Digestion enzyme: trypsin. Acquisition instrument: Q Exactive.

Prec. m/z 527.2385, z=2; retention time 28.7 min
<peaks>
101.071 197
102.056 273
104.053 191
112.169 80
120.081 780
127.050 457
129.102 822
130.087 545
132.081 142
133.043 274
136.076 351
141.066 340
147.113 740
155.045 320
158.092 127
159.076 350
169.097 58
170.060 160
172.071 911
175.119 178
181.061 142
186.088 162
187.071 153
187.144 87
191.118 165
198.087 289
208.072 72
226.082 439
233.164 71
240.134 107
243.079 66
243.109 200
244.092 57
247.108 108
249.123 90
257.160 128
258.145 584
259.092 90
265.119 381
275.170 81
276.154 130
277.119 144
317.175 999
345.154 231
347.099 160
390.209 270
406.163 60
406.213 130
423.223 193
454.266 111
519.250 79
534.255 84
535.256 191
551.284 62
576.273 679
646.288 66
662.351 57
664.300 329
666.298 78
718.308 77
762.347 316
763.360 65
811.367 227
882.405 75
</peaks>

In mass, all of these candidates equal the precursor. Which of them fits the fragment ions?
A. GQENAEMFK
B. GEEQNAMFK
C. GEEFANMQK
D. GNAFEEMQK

It is D, GNAFEEMQK. b and y ions matched to peaks: 2 for A, 2 for B, 4 for C and 9 for D.

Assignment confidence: firm
Fragment annotation: 172.071 b(2), 129.102 y(1)-H2O, 120.081 F immonium, 147.113 y(1), 258.145 y(2)-NH3, 130.087 y(1)-NH3, 226.082 b(3)-NH3, 664.300 y(5), 155.045 b(2)-NH3, 102.056 E immonium, 811.367 y(6), 243.109 b(3), 101.071 Q immonium, 104.053 M immonium, 535.256 y(4), 406.213 y(3), 257.160 y(2)-H2O, 275.170 y(2), 882.405 y(7), 646.288 y(5)-H2O, 406.163 int(FEE)